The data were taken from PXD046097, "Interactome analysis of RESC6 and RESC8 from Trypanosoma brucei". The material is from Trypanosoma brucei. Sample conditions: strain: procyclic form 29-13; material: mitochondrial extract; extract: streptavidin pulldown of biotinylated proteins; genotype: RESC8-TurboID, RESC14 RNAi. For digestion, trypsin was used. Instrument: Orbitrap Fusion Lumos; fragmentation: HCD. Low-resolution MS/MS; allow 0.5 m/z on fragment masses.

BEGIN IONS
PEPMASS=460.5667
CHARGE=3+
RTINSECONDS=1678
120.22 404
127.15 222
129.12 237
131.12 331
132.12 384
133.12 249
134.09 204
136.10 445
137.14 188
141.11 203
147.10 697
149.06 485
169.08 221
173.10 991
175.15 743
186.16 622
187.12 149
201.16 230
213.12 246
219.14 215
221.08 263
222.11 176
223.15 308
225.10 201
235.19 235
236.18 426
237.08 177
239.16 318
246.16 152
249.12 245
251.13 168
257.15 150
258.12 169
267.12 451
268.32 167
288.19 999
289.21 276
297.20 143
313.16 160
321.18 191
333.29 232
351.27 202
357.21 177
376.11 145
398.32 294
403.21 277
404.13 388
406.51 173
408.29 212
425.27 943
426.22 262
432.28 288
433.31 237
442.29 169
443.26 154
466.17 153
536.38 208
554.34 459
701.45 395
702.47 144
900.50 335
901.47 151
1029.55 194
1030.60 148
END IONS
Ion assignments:
y1 +R: 175.15
y2 +L: 288.19
y3 +H: 425.27
y3^2: 213.12
y4 +E: 554.34
y5 +F: 701.45
y7 +AQ: 900.50
y8 +E: 1029.55
y3-NH3: 408.29
b5-H2O^2: 267.12
a2: 186.16
b3 or y5^2: 351.27
Imm-F: 120.22
y3+i: 426.22
y5+i: 702.47
y7+i: 901.47
y8+i: 1030.60
Call: NVHEAQFEHLR (high)
Mods: none
Elemental formula: C60H90N20O18
Precursor error: +2.9 ppm
Intensity explained: 36%
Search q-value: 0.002
Source protein: Uncharacterized protein (Tb09.211.3000, Q38DK6)
Protein positions: 48-58
Species: Trypanosoma brucei
Order not shown by the fragments: N1-H3, A5-Q6